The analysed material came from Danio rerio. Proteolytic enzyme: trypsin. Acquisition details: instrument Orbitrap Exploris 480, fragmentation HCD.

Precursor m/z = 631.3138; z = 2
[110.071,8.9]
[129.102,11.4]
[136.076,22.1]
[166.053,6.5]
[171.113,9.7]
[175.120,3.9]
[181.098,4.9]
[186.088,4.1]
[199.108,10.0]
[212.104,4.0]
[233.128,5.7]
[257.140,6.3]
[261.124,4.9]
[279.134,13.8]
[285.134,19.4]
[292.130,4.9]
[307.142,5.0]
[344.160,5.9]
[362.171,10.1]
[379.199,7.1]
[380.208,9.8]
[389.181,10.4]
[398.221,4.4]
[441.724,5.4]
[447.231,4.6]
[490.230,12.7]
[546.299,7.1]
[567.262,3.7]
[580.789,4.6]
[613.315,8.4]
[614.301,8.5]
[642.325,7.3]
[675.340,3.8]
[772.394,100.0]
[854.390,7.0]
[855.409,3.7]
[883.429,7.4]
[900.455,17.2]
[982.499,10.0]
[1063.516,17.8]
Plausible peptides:
* TPYQPEVSQGR [99%]
Theoretical neutral mass: 1260.6099 Da; Error: +2.5 ppm; Intensity explained: 66%; Cleavages seen: 8 of 10; Protein: Glycine dehydrogenase (Decarboxylating), mitochondrial isoform X1 (gldc, A0AC58JHF1); Protein positions: 169-179; Neutral mass: 1260.613 Da; Peptide ends: one end was not made by the enzyme
Peak identities: 772.394 y7; 136.076 Imm-Y; 1063.516 y9; 900.455 y8; 490.230 b4; 389.181 int(PYQ); 362.171 b3; 199.108 b2; 171.113 a2; 883.429 y8-NH3; 546.299 y5; 344.160 b3-H2O; 233.128 int(PY-CO); 441.724 y8-H2O++; 261.124 int(PY); 181.098 b2-H2O; 292.130 int(YQ); 580.789 y10++; 447.231 y4; 186.088 int(QG); 175.120 y1; 675.340 y6